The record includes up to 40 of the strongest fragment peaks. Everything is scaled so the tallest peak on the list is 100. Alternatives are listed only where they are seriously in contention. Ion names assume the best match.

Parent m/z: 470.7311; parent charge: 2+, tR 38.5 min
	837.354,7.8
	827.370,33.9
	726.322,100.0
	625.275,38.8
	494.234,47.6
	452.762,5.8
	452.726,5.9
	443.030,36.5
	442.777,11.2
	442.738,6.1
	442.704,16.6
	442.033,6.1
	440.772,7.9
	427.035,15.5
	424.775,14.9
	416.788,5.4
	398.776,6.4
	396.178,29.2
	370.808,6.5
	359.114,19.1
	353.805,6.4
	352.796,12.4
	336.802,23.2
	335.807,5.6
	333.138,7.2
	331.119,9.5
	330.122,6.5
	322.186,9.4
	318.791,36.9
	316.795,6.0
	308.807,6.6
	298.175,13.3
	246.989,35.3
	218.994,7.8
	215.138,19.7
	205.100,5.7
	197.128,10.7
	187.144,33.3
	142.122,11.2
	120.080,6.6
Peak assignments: 322.186 is y2, 494.234 is y4, 625.275 is y5, 726.322 is y6, 827.370 is y7, 215.138 is b2, 197.128 is b2-H2O, 298.175 is b3-H2O, 187.144 is a2, 120.080 is immonium F
Leading candidate: LTTMGDRF
Probability: 99%
Chemical formula: C40H65N11O13S | Backbone bonds with an ion: 5 of 7 | Observed mass: 939.448 Da | Residues whose order the peaks leave open: G5-D6, R7-F8

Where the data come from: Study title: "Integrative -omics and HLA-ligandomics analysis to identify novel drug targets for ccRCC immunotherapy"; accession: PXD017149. The sample under study is from Homo sapiens. Recorded for this sample: material: tumor tissue; clinical group: clear cell renal cell carcinoma; extract: HLA class I peptides (W6/32 immunoprecipitation). Undigested sample; no protease applied. Instrument: LTQ Orbitrap (fragmentation by HCD).